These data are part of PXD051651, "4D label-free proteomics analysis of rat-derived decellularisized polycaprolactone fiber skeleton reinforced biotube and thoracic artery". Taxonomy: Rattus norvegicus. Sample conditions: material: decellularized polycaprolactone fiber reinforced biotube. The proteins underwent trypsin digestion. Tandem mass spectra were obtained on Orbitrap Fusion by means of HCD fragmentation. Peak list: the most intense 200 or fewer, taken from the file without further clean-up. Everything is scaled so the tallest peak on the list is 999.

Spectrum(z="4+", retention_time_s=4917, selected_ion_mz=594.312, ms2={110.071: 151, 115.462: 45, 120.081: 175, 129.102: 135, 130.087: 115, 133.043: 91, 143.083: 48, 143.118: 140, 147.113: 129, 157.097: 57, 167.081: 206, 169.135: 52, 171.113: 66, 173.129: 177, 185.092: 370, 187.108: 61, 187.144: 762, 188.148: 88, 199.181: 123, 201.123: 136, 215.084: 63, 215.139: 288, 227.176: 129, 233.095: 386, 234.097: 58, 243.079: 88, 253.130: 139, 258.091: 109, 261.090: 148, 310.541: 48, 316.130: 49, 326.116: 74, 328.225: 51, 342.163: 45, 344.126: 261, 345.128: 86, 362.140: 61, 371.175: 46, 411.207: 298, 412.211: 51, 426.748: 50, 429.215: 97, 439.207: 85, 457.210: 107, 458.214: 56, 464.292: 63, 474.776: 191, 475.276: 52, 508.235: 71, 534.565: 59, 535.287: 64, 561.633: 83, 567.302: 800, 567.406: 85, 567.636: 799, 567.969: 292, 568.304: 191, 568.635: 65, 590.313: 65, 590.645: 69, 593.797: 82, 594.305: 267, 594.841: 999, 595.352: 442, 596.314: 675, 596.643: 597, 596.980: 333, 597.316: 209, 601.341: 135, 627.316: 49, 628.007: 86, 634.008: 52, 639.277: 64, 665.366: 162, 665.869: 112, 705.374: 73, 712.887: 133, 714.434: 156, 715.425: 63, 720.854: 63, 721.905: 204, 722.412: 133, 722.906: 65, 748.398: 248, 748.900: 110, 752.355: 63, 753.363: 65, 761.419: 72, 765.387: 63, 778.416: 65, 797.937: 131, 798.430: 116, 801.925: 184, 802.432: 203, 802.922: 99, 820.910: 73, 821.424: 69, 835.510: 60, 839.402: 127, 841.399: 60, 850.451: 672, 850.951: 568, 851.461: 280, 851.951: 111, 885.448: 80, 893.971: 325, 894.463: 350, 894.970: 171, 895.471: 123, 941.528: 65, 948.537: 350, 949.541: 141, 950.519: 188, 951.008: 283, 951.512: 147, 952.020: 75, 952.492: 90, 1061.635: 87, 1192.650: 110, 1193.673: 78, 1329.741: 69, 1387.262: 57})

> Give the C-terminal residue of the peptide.
K, lysine.

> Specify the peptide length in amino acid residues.
It contains 20 residues.

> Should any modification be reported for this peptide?
Yes. Modification list: carbamidomethylation on C8.

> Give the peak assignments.
- imm(H), 110.071
- imm(F), 120.081
- y1-H2O, 129.102
- y1-NH3, 130.087
- imm(C(cam)), 133.043
- int. GL-CO, 143.118
- y1, 147.113
- int. SP-CO, 157.097
- int. SP-H2O, 167.081
- int. GL, 171.113
- int. SP, 185.092
- int. TL-CO, 187.144
- int. TL-CO M+1, 188.148
- int. LL-CO, 199.181
- y5+++, 201.123
- int. TL, 215.139
- int. LL, 227.176
- a2, 233.095
- a2 M+1, 234.097
- b2-H2O, 243.079
- int. PC[Carbamidomethyl], 258.091
- b2, 261.090
- int. TLL, 328.225
- b3-H2O, 344.126
- b3-H2O M+1, 345.128
- b3, 362.140
- int. PC[Carbamidomethyl]L, 371.175
- b4-H2O, 457.210
- b4-H2O M+1, 458.214
- y4, 464.292
- y8++, 474.776
- y8++ M+1, 475.276
- int. PC[Carbamidomethyl]LH, 508.235
- y14+++, 567.302
- y14+++ M+1, 567.636
- y14+++ M+2, 567.969
- y14+++ M+3, 568.304
- y15+++, 596.314
- y15+++ M+1, 596.643
- y15+++ M+2, 596.980
- y15+++ M+3, 597.316
- y5, 601.341
- y16+++, 634.008
- int. PC[Carbamidomethyl]LHM, 639.277
- y11++, 665.366
- y11++ M+1, 665.869
- y18+++, 705.374
- y6, 714.434
- y12++, 721.905
- y12++ M+1, 722.412
- int. PC[Carbamidomethyl]LHML, 752.355
- b13-H2O++, 753.363
- y13++, 801.925
- y13++ M+1, 802.432
- y14++, 850.451
- y14++ M+1, 850.951
- y15-NH3++, 885.448
- y15++, 893.971
- y8, 948.537
- y8 M+1, 949.541
- y16++, 950.519
- y9, 1061.635
- y10, 1192.650
- y11, 1329.741

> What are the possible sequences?
EMTLLSPC[Carbamidomethyl]LHMLPHLHFGLK
Match confidence: 0.99
Lower-ranked matches: none found